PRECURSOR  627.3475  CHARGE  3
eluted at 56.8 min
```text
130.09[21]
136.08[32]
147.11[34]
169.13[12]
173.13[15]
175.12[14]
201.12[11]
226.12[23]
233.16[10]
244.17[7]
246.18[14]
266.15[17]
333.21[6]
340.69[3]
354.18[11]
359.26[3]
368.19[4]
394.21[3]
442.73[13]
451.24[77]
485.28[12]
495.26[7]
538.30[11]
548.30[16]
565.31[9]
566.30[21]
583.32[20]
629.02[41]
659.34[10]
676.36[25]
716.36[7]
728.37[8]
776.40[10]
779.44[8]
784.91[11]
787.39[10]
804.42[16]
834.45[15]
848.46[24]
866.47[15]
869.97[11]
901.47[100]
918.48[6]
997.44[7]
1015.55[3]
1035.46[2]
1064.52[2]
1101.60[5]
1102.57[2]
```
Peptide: LGLGGNAPVSIPQQSQSVK, confident, 99%
Error: +2.3 ppm
Matched intensity: 67%
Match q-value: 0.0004
Protein match: Activity-dependent neuroprotector homeobox protein (Adnp, Q9Z103)
Order not fixed by the main ion series: L1-A7, P8-V9, S15-Q16
Peak annotations: 130.09 (y1-NH3+); 147.11 (y1+); 173.13 (internal-SI-CO); 201.12 (internal-SI); 226.12 (internal-PQ); 246.18 (y2+); 333.21 (y3+); 354.18 (internal-PQQ); 442.73 (y8-NH3++); 451.24 (y8++); 495.26 (b6-NH3+); 548.30 (y5+); 565.31 (b7-H2O+); 566.30 (b7-NH3+); 583.32 (b7+); 659.34 (y6-NH3+); 676.36 (y6+); 779.44 (b9+); 787.39 (y7-NH3+); 804.42 (y7+); 848.46 (b10-H2O+); 866.47 (b10+); 901.47 (y8+); 1101.60 (y10+)

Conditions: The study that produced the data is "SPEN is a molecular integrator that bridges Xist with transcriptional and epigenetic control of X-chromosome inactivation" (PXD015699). Organism of origin: Mus musculus. Experimental condition: material: nuclear extract; extract: GFP-trap immunoprecipitate. Protein cleavage by trypsin. Mass spectrometer: Q Exactive HF-X. Fragmentation method: HCD.